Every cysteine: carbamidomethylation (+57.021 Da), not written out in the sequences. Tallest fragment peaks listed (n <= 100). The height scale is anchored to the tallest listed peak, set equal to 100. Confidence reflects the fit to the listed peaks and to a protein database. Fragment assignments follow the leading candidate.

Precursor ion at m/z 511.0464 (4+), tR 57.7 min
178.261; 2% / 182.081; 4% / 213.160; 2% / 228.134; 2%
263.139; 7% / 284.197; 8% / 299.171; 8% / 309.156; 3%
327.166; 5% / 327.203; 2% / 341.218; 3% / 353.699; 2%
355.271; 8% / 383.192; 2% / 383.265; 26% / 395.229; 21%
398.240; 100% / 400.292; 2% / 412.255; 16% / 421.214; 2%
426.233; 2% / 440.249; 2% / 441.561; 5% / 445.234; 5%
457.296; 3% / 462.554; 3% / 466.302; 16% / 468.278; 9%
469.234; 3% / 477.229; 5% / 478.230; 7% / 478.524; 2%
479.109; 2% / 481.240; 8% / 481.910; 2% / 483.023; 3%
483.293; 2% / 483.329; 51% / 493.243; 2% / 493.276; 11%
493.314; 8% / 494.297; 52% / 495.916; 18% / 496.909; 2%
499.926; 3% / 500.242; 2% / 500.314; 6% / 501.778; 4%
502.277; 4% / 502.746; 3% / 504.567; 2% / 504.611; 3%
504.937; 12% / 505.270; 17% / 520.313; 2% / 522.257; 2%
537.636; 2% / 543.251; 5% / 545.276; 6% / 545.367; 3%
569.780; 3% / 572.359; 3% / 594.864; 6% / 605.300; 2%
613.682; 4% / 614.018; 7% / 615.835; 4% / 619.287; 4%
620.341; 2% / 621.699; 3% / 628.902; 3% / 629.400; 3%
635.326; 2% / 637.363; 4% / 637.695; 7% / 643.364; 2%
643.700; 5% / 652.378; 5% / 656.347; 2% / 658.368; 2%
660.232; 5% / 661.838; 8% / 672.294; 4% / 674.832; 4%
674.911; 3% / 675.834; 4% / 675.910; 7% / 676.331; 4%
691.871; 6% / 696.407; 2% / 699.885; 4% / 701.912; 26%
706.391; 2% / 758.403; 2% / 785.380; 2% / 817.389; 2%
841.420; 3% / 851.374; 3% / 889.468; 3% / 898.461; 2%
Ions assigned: 545.367 y5, 572.359 y10^2, 628.902 y11^2 +L, 457.296 y12^3 +L, 500.314 y13^3 +E, 543.251 b5, 672.294 b6 +E, 785.380 b7 +L, 898.461 b8 +L, 635.326 b11^2 +KEN, 613.682 b16^3, 637.363 b17^3 +A, 505.270 b9-NH3^2, 614.018 b16^3 13C, 629.400 y11^2 13C, 637.695 b17^3 13C
Top candidate: RADAEELLKENVKITKAL [0.70]

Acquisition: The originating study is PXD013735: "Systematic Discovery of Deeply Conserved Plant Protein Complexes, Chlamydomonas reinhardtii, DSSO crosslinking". The sample originates from Chlamydomonas reinhardtii. Experimental condition: run type: fraction series; strain: UTEX 90; material: whole-cell native extract; treatment: DSSO crosslinking (0.5 mM, 1 hour); extract: size exclusion chromatography fraction of native extract; fraction: SEC fraction 15. Proteins were cut into peptides with chymotrypsin. The instrument in this experiment was Orbitrap Fusion Lumos; ions were fragmented by CID.